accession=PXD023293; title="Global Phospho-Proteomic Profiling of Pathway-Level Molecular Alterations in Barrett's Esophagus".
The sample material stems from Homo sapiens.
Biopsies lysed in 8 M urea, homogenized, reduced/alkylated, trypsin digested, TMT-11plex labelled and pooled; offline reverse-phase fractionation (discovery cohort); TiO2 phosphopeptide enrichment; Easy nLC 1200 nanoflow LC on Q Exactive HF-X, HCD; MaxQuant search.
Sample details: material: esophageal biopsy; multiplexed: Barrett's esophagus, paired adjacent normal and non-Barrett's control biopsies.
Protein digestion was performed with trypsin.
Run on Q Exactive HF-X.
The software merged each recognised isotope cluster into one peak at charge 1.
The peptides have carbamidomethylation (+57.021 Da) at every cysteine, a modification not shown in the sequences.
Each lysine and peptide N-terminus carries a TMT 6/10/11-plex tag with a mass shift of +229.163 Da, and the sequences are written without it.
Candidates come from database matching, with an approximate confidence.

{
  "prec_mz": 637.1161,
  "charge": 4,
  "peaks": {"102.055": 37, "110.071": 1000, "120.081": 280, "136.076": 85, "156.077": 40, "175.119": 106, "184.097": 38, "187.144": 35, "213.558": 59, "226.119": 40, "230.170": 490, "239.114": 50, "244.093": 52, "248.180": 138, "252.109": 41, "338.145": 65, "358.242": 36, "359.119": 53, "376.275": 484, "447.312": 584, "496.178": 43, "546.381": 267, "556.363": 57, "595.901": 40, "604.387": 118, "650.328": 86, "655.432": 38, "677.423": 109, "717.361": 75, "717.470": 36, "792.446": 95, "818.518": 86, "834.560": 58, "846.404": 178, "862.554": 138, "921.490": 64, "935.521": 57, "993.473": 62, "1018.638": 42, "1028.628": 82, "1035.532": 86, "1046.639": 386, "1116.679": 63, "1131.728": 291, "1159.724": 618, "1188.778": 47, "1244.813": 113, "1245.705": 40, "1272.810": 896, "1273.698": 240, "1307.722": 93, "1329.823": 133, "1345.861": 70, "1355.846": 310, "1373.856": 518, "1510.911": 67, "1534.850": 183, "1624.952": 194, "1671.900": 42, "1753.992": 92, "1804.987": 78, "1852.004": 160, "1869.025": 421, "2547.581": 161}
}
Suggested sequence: AGKFPSLLTHNEN[+0.9840]MVAK [99%]
Elemental formula: C106[13C]12H192N25[15N]3O31S
Mass error: +0.4 ppm
Explained intensity: 77%
Cleavages seen: 13 of 16
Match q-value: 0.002
From protein: Large ribosomal subunit protein uL1 (RPL10A, P62906)
Neutral mass: 2544.435 Da
Marked peaks:
imm H: 110.07
b8: 1272.81
b7: 1159.72
y2: 447.31
b9: 1373.86
whole tag: 230.17
y1: 376.28
b13: 1869.03
b6: 1046.64
b9-H2O: 1355.85
a7: 1131.73
imm F: 120.08
y3: 546.38
b11: 1624.95
b13-NH3: 1852.00
b4: 862.55
a8: 1244.81
y4: 677.42
y5: 792.45
b12: 1753.99
y7: 1035.53
b6-H2O: 1028.63
a9: 1345.86
b10: 1510.91
y6: 921.49
a4: 834.56
int NEN[+0.9840]: 359.12
int NE: 244.09
int TH: 239.11
int HNEN[+0.9840]: 496.18
a6: 1018.64
int HN: 252.11
imm E: 102.06
b3^2: 358.24